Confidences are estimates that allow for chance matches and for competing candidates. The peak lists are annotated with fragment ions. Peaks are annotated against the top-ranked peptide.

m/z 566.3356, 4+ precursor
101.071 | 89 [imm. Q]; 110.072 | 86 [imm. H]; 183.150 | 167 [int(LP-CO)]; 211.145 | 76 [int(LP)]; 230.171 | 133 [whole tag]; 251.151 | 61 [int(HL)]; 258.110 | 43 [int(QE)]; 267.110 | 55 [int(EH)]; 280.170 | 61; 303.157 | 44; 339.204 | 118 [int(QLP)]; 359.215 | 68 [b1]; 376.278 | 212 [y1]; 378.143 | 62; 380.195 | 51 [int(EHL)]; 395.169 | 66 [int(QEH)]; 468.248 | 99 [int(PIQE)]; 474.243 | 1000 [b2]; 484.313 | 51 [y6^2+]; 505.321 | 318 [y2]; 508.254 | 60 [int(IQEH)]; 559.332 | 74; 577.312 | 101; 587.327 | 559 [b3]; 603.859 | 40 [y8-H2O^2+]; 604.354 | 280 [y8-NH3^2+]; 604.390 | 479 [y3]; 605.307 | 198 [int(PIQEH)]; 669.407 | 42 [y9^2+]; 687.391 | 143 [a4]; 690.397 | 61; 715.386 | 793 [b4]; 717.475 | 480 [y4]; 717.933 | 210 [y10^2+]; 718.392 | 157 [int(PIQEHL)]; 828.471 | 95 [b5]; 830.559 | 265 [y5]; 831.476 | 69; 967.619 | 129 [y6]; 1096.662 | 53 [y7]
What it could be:
  [+229.1629]-EDIQLPIQEHLIVEK[+229.1629]	high, 99%
Modified residues: a TMT 6/10/11-plex tag on the N-terminus and a TMT 6/10/11-plex tag on K15
Mass error: +4.2 ppm
Intensity explained: 93%
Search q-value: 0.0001
Protein: Small ribosomal subunit protein uS4 (rpsD, B8G1Z3)
Location: 191-205
Protein's organism: Desulfitobacterium hafniense
Observed mass: 2261.313 Da
Order not fixed by the main ion series: I7-Q8

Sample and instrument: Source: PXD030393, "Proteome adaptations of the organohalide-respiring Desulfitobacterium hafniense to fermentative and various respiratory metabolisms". Derived from Desulfitobacterium hafniense DCB-2. Sample conditions: strain: DCB-2; material: cells; extract: OFF-Gel peptide fraction; fraction: 01. Proteolytic enzyme: trypsin. The instrument was Orbitrap Fusion Lumos, and the fragmentation method was HCD.